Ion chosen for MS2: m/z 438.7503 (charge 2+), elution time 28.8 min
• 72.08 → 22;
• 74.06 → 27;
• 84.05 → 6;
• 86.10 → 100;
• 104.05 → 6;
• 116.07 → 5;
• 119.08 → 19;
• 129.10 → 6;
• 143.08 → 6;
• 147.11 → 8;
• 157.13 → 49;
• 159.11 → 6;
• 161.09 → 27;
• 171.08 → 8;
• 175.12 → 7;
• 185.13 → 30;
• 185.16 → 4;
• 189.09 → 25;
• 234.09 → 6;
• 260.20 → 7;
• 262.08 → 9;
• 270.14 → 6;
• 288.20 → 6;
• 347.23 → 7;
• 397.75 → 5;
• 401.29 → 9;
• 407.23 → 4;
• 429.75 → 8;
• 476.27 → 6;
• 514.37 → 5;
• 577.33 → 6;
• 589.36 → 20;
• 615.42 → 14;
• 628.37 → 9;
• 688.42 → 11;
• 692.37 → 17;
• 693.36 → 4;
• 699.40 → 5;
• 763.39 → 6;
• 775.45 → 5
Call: LADGLM[+15.9949]LK
Est. probability: 0.85
Formula: C38H69N9O12S | Calculated mass: 875.4786 Da | Error: +8.4 ppm | Protein's organism: Psylliodes chrysocephalus | Measured neutral mass: 875.486 Da | Order not fixed by the main ion series: G4-L5
Fragment assignments: 86.10 is L/I immonium; 104.05 is M immonium; 129.10 is y1-H2O; 147.11 is y1; 157.13 is a2; 185.13 is b2; 260.20 is y2; 407.23 is y3; 429.75 is p-H2O²⁺; 577.33 is y5; 628.37 is y6-CH4SO; 692.37 is y6; 699.40 is y7-CH4SO; 763.39 is y7
Likely co-fragmented peptide: TSVLESLK/2 at m/z 438.76, with 189.09 is b2; 347.23 is y3; 476.27 is y4; 589.36 is y5; 688.42 is y6; 775.45 is y7

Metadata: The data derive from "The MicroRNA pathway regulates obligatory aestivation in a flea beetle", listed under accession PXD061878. The analysed material came from Psylliodes chrysocephalus. Peptides were produced with trypsin as the protease. Setup: Q Exactive, HCD.